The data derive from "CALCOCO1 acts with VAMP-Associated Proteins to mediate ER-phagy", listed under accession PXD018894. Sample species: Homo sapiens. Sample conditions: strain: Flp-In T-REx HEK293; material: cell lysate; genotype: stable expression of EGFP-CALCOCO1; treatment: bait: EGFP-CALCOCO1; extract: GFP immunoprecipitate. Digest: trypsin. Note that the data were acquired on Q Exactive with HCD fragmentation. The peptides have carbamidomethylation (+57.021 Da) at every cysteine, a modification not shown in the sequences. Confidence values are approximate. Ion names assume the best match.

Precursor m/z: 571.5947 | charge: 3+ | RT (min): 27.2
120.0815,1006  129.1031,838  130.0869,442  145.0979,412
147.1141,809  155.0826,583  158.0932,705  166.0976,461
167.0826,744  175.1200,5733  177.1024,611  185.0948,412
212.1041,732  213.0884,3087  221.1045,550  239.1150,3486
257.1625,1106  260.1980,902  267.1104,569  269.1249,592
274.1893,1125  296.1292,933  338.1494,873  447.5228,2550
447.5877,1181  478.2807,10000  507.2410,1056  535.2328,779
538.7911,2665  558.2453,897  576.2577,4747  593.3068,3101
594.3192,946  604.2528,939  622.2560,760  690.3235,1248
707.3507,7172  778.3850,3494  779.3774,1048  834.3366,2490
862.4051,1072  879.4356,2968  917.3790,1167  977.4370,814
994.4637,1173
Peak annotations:
m/z 175.1200: y1 +R
m/z 274.1893: y2 +V
m/z 478.2807: y4 +GF
m/z 593.3068: y5 +D
m/z 707.3507: y6 +N
m/z 778.3850: y7 +A
m/z 879.4356: y8 +T
m/z 994.4637: y9 +D
m/z 239.1150: b2 +HT
m/z 622.2560: b6
m/z 834.3366: b8 +PD
m/z 158.0932: y1-NH3
m/z 257.1625: y2-NH3
m/z 690.3235: y6-NH3
m/z 862.4051: y8-NH3
m/z 977.4370: y9-NH3
m/z 221.1045: b2-H2O
m/z 604.2528: b6-H2O
m/z 917.3790: b9-H2O
m/z 155.0826: internal GP
m/z 185.0948: internal S(fo)P-CO
m/z 212.1041: internal PN
m/z 213.0884: internal S(fo)P
m/z 269.1249: internal GPN
m/z 120.0815: immonium F
Call: HTGPNS(fo)PDTANDGFVR
P(correct): 0.60
Close rivals: (fo)-HTGPNSPDTANDGFVR, probability 0.15; something unlisted, probability 0.25
Too few site-determining ions to place the modification firmly.